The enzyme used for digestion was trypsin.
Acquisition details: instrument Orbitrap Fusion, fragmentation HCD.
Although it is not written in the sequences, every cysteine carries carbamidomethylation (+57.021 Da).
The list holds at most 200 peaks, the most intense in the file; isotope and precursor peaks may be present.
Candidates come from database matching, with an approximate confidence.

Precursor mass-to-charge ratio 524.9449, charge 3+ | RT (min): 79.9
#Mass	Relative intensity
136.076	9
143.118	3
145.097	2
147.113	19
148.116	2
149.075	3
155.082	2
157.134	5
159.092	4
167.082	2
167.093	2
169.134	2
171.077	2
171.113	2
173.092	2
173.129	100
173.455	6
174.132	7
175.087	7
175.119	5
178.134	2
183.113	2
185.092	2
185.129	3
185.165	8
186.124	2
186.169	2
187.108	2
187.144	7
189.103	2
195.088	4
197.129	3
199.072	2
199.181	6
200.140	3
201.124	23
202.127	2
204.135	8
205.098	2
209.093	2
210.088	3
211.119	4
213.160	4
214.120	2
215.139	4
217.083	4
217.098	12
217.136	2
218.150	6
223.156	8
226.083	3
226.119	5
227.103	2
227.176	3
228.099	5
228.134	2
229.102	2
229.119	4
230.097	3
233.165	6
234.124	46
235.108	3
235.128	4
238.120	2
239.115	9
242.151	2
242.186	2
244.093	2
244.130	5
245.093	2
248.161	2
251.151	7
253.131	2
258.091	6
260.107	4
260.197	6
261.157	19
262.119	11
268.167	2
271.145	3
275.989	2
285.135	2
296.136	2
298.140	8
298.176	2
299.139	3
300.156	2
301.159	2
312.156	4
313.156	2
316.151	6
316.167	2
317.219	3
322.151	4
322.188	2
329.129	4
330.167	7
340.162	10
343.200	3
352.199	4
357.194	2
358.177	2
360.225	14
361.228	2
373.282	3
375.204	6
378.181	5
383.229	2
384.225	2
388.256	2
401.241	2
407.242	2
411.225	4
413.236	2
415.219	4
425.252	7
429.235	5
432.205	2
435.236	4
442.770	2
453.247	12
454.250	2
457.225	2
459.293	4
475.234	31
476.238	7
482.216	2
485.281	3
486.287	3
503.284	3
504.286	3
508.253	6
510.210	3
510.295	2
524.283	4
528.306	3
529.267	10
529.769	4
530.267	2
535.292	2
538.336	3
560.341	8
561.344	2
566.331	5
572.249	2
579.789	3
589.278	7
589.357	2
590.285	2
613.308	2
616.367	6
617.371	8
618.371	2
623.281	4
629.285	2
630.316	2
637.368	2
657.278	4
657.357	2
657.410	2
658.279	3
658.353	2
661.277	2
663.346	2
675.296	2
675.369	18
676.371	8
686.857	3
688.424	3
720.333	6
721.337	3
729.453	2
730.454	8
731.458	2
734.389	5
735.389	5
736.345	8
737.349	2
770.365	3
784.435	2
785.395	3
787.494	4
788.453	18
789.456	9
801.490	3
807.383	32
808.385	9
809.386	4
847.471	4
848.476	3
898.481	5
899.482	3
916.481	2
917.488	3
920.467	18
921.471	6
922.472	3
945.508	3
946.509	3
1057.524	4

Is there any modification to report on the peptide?
The answer is no.

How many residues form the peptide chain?
Residue count: 14.

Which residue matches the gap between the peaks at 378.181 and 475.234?
The gap amounts to 97.053; the matching residue is proline (P) at residue mass 97.053.

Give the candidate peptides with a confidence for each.
SLITTHIAFNPCAK
Match probability: 0.99

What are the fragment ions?
y1 147.113 | y1 iso1 148.116 | a2 173.129 | a2 iso1 174.132 | b2-H2O 183.113 | y2-H2O 200.140 | b2 201.124 | b2 iso1 202.127 | y2 218.150 | y4++ 238.120 | internal-TTH-H2O 322.151 | internal-HIA 322.188 | internal-PCA 329.129 | internal-TTH 340.162 | internal-THI 352.199 | y3 378.181 | internal-ITTH 453.247 | internal-ITTH iso1 454.250 | y4-H2O 457.225 | y4 475.234 | y4 iso1 476.238 | y9++ 529.267 | y9++ iso1 529.769 | y9++ iso2 530.267 | y5-NH3 572.249 | y10++ 579.789 | y5 589.278 | y5 iso1 590.285 | y11++ 630.316 | y12++ 686.857 | y13-H2O++ 734.389 | y6 736.345 | y6 iso1 737.349 | y7 807.383 | y7 iso1 808.385 | y7 iso2 809.386 | y8 920.467 | y8 iso1 921.471 | y8 iso2 922.472 | y9 1057.524
Apparently also in the isolation window: MQVVSEILK [z=2] - b2 260.107 | y2 260.197 | y3 373.282 | y5 589.357 | y6 688.424 | y7 787.494